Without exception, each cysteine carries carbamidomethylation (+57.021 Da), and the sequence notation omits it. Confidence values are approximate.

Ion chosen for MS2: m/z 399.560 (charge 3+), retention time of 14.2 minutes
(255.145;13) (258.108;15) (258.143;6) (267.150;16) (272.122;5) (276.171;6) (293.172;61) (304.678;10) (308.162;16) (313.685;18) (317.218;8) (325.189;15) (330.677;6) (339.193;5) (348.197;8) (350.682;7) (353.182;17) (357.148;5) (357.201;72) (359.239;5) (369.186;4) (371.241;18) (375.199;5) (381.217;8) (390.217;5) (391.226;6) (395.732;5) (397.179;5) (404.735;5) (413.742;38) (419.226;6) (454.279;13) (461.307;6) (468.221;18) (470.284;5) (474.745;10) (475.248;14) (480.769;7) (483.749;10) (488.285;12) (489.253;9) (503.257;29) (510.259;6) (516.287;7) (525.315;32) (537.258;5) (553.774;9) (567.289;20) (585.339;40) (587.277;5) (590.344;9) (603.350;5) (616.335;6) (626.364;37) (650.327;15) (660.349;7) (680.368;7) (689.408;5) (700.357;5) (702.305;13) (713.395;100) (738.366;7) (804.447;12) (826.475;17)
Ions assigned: 317.218 -> y3; 454.279 -> y4; 525.315 -> y5; 626.364 -> y6; 313.685 -> y6++; 713.395 -> y7; 357.201 -> y7++; 826.475 -> y8; 413.742 -> y8++; 470.284 -> y9++; 258.108 -> b2; 304.678 -> y6-H2O++; 348.197 -> y7-H2O++; 404.735 -> y8-H2O++; 353.182 -> b3-H2O
Best candidate: EQILSTAHAVK - 99%
Elemental formula: C52H89N15O17
Matched intensity: 43%
Bonds covered: 7 of 10
Species: Myxococcus xanthus

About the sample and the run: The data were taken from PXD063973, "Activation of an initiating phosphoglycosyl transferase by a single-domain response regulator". The sample was obtained from Myxococcus xanthus DK 1622. Protease used: trypsin. Fragment spectra were generated by HCD and measured on Orbitrap Exploris 480.